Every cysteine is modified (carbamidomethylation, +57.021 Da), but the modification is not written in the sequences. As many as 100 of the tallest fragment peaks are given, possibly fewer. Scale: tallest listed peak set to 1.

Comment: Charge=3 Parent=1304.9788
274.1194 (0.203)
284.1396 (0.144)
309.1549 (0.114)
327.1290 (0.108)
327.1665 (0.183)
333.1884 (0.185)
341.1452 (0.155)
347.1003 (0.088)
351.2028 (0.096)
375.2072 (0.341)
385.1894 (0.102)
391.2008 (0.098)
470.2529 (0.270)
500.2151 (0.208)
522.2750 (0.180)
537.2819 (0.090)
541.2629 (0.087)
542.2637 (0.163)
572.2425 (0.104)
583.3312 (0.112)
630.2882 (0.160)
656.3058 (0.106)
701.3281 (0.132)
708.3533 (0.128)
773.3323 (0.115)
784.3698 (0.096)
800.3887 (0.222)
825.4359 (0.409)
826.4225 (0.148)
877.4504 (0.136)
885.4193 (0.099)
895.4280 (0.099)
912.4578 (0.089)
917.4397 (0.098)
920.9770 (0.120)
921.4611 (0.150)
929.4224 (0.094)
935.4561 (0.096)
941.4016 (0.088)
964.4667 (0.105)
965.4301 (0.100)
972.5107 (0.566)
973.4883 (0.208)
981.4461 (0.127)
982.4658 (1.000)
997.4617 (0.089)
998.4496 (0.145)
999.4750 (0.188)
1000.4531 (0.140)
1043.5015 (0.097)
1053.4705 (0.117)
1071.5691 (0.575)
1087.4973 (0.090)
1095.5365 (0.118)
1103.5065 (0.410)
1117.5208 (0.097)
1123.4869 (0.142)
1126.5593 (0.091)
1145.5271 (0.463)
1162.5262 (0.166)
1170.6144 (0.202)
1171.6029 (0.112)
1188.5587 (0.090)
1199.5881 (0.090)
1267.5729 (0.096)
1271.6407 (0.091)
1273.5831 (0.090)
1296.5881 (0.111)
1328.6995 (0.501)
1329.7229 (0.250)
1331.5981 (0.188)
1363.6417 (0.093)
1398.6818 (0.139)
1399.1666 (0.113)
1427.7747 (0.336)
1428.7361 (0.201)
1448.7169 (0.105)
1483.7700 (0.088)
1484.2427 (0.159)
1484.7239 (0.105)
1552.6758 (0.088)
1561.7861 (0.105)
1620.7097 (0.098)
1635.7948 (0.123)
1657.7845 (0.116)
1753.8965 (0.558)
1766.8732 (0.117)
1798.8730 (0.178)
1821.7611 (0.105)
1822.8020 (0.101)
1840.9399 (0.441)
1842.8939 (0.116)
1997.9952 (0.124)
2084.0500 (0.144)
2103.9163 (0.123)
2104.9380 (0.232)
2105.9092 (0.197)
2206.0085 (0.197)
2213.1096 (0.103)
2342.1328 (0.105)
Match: N(deam)TTPTQM(ox)GVAVAQAALQESGVSPNDVGTVVFGNAIHSAR as its M+1 isotope
Probability: 0.40
Other possibilities: NTTPTQ(deam)M(ox)GVAVAQAALQESGVSPNDVGTVVFGNAIHSAR as its M+1 isotope [0.20]; NTTPTQM(ox)GVAVAQAALQ(deam)ESGVSPNDVGTVVFGNAIHSAR as its M+1 isotope [0.20]; NTTPTQM(ox)GVAVAQ(deam)AALQESGVSPNDVGTVVFGNAIHSAR as its M+1 isotope [0.10]
From protein: Acetyl-CoA C-acetyltransferase (M513_10372, A0A085NEL3)
Residues: 26-64
Taxon: Trichuris suis
Peak identities for the leading candidate:
mz,ion
1071.5691,y10
972.5107,y9
1753.8965,y17
1328.6995,y13
1840.9399,y18
825.4359,y8
1427.7747,y14
470.2529,y4
333.1884,y3
327.1665,internal-PTQ
630.2882,internal-PTQM(ox)GV
2084.0500,y21
1000.4531,b10-H2O
877.4504,y17 2+
920.9770,y18 2+
309.1549,internal-PTQ-H2O
583.3312,y5
327.1290,internal-PND
2213.1096,y22
1117.5208,b11
1188.5587,b12
912.4578,y18-NH3 2+

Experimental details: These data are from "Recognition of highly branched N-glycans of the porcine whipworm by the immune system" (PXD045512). The sample is from Trichuris suis. Digestion protease: trypsin. Instrument for these spectra: Q Exactive.